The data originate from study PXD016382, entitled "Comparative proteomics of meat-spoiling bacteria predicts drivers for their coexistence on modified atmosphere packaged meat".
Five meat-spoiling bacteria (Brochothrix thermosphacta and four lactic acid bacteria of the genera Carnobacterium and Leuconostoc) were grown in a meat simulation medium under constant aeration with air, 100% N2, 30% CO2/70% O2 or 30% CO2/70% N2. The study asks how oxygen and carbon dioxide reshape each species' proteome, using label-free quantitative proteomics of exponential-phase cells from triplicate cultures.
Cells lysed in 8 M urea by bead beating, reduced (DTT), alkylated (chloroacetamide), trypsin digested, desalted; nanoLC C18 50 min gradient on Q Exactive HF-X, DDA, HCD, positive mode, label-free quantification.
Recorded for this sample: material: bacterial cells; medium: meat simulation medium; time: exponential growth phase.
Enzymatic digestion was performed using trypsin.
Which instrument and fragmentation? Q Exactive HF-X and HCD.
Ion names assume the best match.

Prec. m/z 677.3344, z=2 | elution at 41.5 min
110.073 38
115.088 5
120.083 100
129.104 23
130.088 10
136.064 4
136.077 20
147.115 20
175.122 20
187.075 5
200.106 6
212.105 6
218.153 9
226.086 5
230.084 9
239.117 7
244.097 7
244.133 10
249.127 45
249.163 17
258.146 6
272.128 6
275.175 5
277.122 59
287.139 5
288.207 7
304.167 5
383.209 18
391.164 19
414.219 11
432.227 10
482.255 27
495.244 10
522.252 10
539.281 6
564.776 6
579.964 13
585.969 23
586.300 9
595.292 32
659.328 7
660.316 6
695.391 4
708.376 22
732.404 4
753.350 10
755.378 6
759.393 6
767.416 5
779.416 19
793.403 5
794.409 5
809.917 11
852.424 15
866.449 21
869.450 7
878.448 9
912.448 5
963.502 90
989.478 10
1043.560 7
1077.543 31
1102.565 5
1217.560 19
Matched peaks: 120.083 [imm(F)], 136.077 [imm(Y)], 175.122 [y1], 212.105 [int(NP)], 226.086 [int(EN-H2O)], 244.097 [int(EN)], 249.127 [a2], 277.122 [b2], 287.139 [y2-NH3], 304.167 [y2], 391.164 [b3], 414.219 [y3-H2O], 432.227 [y3], 482.255 [y8(2+)], 539.281 [y9(2+)], 595.292 [y4], 708.376 [y5], 779.416 [y6], 866.449 [y7], 963.502 [y8], 1077.543 [y9]
Assignment: FENPSAIYQER, probability 99%
Modifications: none
Share of listed intensity explained: 57%
Cleavages seen: 9 of 10
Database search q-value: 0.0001
Stretches of unproven order: F1-E2
Probably mixed in: YIHTSQSILHVDDYAAAK (3+), giving 147.115 [y1], 218.153 [y2], 753.350 [y7], 852.424 [y8], 989.478 [y9], 1043.560 [b9], 1102.565 [y10]